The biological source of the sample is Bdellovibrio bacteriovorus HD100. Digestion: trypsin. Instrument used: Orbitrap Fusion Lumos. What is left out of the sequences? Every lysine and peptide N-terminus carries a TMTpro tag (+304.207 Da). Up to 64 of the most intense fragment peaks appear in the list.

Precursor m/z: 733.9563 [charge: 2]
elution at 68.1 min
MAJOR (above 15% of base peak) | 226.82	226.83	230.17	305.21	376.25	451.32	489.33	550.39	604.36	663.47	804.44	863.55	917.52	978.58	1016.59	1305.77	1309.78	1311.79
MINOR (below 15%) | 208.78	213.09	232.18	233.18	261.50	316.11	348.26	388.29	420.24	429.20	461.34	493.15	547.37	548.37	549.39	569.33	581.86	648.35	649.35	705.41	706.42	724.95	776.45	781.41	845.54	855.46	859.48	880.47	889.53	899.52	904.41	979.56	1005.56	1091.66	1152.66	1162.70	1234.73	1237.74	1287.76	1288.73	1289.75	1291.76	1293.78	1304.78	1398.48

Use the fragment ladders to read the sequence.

Charge 2+ and m/z 733.9563 put the neutral mass of the precursor at 1465.898 Da.

y fragments, read from the C-terminus, starting with one water and one proton (19.018):
y1 451.32: +432.30 = K(+304.21)
y2 550.39: +99.07 = V
y3 663.47: +113.08 = L/I
y5 863.55: +200.08 = tentatively A + E, or C + P, order unknown
y6 978.58: +115.03 = D
y7 1091.66: +113.08 = L/I
Taking the last y ion from MH+ leaves 375.25 = A with the terminal +304.21

b-ion series, N-terminus onward, starting at 1.007 (a proton):
b1 376.25: +375.24 = A with the terminal +304.21
b2 489.33: +113.08 = L/I
b3 604.36: +115.03 = D
b5 804.44: +200.08 = tentatively A + E, or C + P, order unknown
b6 917.52: +113.08 = L/I
b7 1016.59: +99.07 = V
From the final b ion to the full peptide (MH+, water subtracted): 432.30 = K(+304.21)

Result: ALD[gap 200.08]LVK, incomplete where a mass is shown. Each L may be isoleucine.

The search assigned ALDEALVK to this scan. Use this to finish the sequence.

EA accounts for the 200.08 gap (calc. 200.080).
Peptide mass: 1465.900 Da (calculated).

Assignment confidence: 99%
Assignments:
y1 451.32
b6 917.52
b5 804.44
b3 604.36
b7 1016.59
y2 550.39
b1 376.25
y3 663.47
y5 863.55
b2 489.33
whole tag 305.21
y6 978.58
y7 1091.66
a6 889.53
a1 348.26
precursor-H2O^2+ 724.95
int LDEA 429.20
a5 776.45
y5-H2O 845.54
a2 461.34
b6-H2O 899.52
int DEA 316.11